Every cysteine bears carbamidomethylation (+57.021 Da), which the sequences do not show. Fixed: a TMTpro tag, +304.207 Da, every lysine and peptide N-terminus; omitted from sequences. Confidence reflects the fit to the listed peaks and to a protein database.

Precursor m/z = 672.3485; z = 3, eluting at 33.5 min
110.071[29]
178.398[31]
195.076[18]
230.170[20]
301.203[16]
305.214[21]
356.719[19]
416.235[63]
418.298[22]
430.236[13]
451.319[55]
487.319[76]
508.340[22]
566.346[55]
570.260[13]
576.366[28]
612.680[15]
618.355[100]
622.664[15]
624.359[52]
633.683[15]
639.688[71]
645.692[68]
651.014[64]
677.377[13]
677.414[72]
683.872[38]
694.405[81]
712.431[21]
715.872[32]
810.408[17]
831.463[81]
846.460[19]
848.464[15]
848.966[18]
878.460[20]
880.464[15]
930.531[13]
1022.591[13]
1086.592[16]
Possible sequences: {"LS[+79.9663]PQM[+15.9949]QVHQDK": 0.99}
Modified residues: phosphorylation on S2 and oxidation on M5
Theoretical neutral mass: 2014.0204 Da
Error: +1.6 ppm
Intensity explained: 55%
Interpreted peaks:
H immonium: 110.07
tag ion: 305.21
y4++: 416.24
b1: 418.30
y1: 451.32
b2-H3PO4: 487.32
y2: 566.35
precursor-H3PO4+++: 639.69
precursor-CH4SO+++: 651.01
y3-NH3: 677.38
y9-CH4SO++: 683.87
y3: 694.41
b4-H3PO4: 712.43
y9++: 715.87
b4: 810.41
y4: 831.46
y5: 930.53
b7-H3PO4: 1086.59

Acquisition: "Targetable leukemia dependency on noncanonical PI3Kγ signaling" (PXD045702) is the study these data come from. Source species: Homo sapiens. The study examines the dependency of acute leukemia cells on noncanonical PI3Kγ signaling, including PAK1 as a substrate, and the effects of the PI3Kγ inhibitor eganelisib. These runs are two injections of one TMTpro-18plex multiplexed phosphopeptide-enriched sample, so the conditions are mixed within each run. Sample conditions: extract: phosphopeptide enrichment (Fe-NTA). Cleaved with trypsin. MS2 spectra: HCD, acquired on Orbitrap Fusion Lumos.